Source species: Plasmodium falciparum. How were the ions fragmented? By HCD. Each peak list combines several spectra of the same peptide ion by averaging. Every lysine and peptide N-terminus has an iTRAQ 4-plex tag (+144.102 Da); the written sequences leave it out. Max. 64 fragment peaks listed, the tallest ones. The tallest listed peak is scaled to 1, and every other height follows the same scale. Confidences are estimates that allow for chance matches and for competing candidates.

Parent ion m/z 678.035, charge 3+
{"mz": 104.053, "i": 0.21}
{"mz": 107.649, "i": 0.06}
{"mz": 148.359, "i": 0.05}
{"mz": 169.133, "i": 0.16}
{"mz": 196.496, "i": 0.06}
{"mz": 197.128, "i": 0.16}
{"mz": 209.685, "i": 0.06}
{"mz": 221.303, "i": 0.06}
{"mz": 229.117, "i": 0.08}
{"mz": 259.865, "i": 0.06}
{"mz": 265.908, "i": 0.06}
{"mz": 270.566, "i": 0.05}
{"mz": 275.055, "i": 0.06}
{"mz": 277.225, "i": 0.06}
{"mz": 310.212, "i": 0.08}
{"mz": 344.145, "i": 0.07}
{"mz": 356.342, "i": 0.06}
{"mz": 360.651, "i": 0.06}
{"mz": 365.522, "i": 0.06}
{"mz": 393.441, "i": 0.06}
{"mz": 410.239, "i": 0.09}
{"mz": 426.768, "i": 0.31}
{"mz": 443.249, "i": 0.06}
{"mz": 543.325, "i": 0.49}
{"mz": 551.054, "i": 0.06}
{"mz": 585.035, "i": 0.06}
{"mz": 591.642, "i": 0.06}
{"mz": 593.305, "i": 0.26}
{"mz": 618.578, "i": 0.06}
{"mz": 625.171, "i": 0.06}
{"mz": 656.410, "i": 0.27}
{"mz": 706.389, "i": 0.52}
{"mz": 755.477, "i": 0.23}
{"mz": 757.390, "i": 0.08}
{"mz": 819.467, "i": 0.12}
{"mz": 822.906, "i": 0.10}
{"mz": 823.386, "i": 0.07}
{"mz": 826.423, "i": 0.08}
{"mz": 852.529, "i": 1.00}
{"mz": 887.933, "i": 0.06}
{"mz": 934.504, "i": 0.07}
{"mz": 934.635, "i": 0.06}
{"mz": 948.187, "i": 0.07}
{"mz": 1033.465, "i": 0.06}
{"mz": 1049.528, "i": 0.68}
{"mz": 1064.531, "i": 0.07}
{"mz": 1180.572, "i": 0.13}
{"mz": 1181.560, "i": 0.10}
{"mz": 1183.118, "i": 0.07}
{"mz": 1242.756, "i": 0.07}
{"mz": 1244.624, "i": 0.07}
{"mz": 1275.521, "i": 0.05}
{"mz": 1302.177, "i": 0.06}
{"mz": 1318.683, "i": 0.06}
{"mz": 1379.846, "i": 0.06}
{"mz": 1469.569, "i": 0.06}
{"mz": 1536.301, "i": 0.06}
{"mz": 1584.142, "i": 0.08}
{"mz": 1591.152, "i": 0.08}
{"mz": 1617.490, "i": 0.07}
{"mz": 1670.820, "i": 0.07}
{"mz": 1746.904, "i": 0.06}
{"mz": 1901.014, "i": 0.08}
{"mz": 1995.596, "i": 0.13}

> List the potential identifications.
VFSDLIDDMPVLPTGIR - 99%

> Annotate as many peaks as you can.
104.053 imm(M), 169.133 int(PV-CO), 197.128 int(PV), 229.117 int(DL), 310.212 int(PVL), 344.145 int(IDD), 426.768 y(8)^2+, 543.325 y(5), 593.305 b(4), 656.410 y(6), 706.389 b(5), 755.477 y(7), 819.467 b(6), 852.529 y(8), 934.504 b(7), 1049.528 b(8), 1180.572 b(9), 1181.560 b(9) iso1

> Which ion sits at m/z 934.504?
At m/z 934.504 the ion is b(7), which denotes the first 7 residues (VFSDLID), charge 1+.